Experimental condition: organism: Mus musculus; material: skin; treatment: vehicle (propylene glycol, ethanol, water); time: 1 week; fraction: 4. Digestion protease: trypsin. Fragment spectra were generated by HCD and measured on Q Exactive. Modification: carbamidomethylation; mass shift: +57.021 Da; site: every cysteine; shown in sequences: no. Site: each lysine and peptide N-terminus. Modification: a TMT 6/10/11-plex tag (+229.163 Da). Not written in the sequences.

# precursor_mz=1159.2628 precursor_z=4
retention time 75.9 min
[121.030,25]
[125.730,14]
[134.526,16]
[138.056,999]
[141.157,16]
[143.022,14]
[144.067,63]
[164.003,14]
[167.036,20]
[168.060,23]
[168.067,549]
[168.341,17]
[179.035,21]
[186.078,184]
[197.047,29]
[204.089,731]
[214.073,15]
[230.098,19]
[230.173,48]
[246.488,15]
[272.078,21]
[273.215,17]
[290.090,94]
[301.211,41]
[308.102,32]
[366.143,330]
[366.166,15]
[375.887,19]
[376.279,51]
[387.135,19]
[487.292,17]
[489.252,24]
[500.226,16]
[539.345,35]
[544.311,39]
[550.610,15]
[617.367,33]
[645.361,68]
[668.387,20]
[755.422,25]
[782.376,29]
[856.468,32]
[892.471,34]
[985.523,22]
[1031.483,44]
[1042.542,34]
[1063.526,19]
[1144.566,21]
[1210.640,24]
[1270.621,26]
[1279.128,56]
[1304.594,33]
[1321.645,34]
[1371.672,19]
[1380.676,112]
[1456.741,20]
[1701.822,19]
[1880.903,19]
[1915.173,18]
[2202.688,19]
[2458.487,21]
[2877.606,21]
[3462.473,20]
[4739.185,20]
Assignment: AWGTPCELCPSVNTSEYK, glycosylated (about 2077 Da of glycan, composition uncertain)
Estimated confidence: 90%
Precursor neutral mass: 4633.022 Da
Explained peaks: HexNAc fragment oxonium at 138.056 | HexNAc fragment oxonium at 144.067 | HexNAc-2H2O oxonium at 168.067 | HexNAc-H2O oxonium at 186.078 | HexNAc oxonium at 204.089 | tag ion at 230.173 | a1 at 273.215 | b1 at 301.211 | HexHexNAc oxonium at 366.143 | y1 at 376.279 | internal PCE at 387.135 | b2 at 487.292 | y2 at 539.345 | b3 at 544.311 | a4 at 617.367 | b4 at 645.361 | y3 at 668.387 | y4 at 755.422 | y5 at 856.468 | b7 at 1031.483 | b8 at 1144.566 | Y0++ at 1279.128 | b9 at 1304.594 | Y1++ at 1380.676 | b13 at 1701.822